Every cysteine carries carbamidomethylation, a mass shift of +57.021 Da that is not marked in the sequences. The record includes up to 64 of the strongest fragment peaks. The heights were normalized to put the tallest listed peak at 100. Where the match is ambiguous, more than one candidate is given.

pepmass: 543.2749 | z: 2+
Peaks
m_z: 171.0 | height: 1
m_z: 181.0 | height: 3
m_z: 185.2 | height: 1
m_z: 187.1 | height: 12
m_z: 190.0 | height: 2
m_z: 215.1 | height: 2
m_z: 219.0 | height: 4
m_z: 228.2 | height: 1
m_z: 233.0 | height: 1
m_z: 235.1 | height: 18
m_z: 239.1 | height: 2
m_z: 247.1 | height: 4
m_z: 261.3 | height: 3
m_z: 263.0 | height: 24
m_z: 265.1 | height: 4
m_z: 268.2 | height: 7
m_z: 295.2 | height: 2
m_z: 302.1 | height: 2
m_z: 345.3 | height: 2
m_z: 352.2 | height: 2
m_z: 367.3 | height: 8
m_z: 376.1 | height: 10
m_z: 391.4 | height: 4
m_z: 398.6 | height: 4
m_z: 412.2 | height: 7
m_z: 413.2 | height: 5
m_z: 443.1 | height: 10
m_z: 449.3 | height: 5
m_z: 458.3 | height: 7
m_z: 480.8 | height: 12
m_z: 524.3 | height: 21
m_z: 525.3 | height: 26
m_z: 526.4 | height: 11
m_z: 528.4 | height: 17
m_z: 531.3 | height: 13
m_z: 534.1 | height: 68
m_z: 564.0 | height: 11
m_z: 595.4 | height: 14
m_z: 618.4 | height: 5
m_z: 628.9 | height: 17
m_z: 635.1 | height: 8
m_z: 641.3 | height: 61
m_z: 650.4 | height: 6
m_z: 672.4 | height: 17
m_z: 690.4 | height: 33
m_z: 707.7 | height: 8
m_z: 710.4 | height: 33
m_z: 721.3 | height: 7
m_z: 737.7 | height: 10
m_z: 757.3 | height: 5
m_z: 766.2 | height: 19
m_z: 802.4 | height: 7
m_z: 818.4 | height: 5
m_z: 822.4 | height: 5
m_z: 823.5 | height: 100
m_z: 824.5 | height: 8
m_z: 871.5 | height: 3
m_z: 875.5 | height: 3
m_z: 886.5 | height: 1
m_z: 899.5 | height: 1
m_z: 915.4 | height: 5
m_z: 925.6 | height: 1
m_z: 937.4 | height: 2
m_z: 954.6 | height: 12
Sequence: MMLDDIVSR(+6)
Posterior probability: 99%
Close rivals: none
Modifications: a heavy SILAC label on R9
Formula: C38[13C]6H78N12O15S2
Calculated monoisotopic mass: 1084.5352 Da
Precursor mass error: +0.0 ppm
Bonds covered: 7 of 8
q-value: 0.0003
Protein's organism: Homo sapiens
Neutral mass: 1084.535 Da
Order taken from the database: D5-I6
Fragment matches: y1 +R(+6) 181.0; y2 +S 268.2; y3 +V 367.3; y5 +DI 595.4; y6 +D 710.4; y7 +L 823.5; y8 +M 954.6; b2 +MM 263.0; b3 +L 376.1; b7 818.4; a2 235.1; precursor-H2O++ 534.1; y7 13C 824.5

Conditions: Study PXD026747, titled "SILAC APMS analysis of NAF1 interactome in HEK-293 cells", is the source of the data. Sample: Homo sapiens. Experimental condition: strain: Flp-In T-REx 293; material: cells; time: 3 h induction. Enzyme: trypsin. MS used: LTQ Orbitrap Elite. The fragment scans are low resolution (about ±0.5 m/z).